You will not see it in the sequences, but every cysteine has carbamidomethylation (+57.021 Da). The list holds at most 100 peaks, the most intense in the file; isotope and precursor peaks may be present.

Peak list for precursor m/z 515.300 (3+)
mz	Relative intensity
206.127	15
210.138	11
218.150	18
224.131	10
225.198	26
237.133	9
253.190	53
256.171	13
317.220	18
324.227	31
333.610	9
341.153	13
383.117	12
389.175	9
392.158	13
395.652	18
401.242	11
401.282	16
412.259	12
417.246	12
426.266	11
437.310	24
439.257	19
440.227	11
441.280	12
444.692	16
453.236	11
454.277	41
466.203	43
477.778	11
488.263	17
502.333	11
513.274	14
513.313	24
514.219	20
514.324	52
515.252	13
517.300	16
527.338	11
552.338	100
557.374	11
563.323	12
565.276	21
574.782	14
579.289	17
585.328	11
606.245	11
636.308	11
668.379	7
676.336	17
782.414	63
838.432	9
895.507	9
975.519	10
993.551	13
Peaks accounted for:
m/z 552.338: b5+
m/z 782.414: y7+
m/z 253.190: b2+
m/z 466.203: internal NDVH
m/z 454.277: y4+
m/z 324.227: b3+
m/z 225.198: a2+
m/z 437.310: b4+
m/z 439.257: internal LDPL
m/z 218.150: y2+
m/z 317.220: y3+
m/z 488.263: y9-NH3++
m/z 676.336: internal PLNDVH
m/z 975.519: y9-NH3+
m/z 237.133: internal VH
m/z 895.507: y8+
m/z 668.379: y6+
Putative IDs:
- (+26)-LLALDPLNDVHVAK - 85%
PTMs: an acetaldehyde adduct on the N-terminus | Share of listed intensity explained: 49% | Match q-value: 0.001 | Protein match: L-galactono-1,4-lactone dehydrogenase, mitochondrial (GLDH, Q9SU56) | Protein's organism: Arabidopsis thaliana | Observed mass: 1542.878 Da

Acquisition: This one is from Arabidopsis thaliana. Sample conditions: extract: IgG bead affinity purification, in-gel tryptic digest. Proteins were subjected to digestion with trypsin. Source instrument: maXis.